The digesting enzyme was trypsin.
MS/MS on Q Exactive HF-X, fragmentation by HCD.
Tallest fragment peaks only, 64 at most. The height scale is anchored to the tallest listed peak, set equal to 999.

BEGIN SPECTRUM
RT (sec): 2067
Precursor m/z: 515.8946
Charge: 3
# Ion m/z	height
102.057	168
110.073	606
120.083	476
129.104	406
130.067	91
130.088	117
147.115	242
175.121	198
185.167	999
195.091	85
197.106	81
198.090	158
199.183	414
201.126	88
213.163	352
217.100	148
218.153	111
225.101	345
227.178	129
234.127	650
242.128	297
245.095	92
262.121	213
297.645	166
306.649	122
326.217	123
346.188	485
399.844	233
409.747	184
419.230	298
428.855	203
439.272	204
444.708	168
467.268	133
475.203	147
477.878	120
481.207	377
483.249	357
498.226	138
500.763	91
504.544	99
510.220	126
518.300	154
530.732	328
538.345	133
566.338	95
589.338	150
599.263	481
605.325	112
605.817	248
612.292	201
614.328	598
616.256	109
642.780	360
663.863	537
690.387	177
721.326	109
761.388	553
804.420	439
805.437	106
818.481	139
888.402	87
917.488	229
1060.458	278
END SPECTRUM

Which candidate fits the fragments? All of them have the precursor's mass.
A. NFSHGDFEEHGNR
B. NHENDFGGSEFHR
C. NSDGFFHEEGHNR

The answer is NFSHGDFEEHGNR, option A. Counting the matched b and y ions gives 13 for A, 1 for B and 5 for C.

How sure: 99%
Fragment matches: 175.121 -> y1; 346.188 -> y3; 483.249 -> y4; 242.128 -> y4 2+; 612.292 -> y5; 306.649 -> y5 2+; 888.402 -> y7; 444.708 -> y7 2+; 1060.458 -> y9; 530.732 -> y9 2+; 599.263 -> y10 2+; 399.844 -> y10 3+; 642.780 -> y11 2+; 428.855 -> y11 3+; 477.878 -> y12 3+; 262.121 -> b2; 297.645 -> y5-H2O 2+; 245.095 -> b2-NH3; 234.127 -> a2; 510.220 -> prec-NH3 3+; 102.057 -> imm. E; 110.073 -> imm. H; 120.083 -> imm. F